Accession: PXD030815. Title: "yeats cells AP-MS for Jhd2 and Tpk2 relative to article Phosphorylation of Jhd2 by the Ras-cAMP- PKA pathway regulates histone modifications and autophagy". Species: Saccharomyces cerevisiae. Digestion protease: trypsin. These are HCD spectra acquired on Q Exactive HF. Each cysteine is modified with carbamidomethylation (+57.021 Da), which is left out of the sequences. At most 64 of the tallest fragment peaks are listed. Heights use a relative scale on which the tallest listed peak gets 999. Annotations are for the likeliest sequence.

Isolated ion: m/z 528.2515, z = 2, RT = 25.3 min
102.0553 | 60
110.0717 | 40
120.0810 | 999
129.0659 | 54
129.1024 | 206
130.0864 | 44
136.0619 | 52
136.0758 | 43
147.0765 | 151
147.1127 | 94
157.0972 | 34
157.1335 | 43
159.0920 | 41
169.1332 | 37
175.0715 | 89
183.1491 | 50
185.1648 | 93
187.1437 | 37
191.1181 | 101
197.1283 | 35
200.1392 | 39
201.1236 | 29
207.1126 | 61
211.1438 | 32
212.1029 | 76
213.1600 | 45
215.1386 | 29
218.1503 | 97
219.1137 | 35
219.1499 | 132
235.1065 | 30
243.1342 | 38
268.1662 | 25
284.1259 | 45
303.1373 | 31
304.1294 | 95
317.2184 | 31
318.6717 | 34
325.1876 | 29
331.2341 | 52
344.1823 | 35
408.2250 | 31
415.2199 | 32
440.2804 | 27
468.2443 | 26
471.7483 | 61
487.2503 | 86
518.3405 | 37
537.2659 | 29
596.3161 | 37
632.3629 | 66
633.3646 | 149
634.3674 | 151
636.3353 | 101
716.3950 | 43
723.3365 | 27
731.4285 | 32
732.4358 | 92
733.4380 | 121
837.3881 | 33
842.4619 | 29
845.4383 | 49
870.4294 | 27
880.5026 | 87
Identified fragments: immonium E 102.0553 | immonium F 120.0810 | y1-H2O 129.1024 | y1-NH3 130.0864 | y1 147.1127 | immonium W 159.0920 | a2 191.1181 | b2 219.1137 | y3 408.2250 | y4 537.2659 | y5 723.3365 | y6 837.3881
Interpretation: FANWENFK
Certainty: 80%
Precursor neutral mass: 1054.488 Da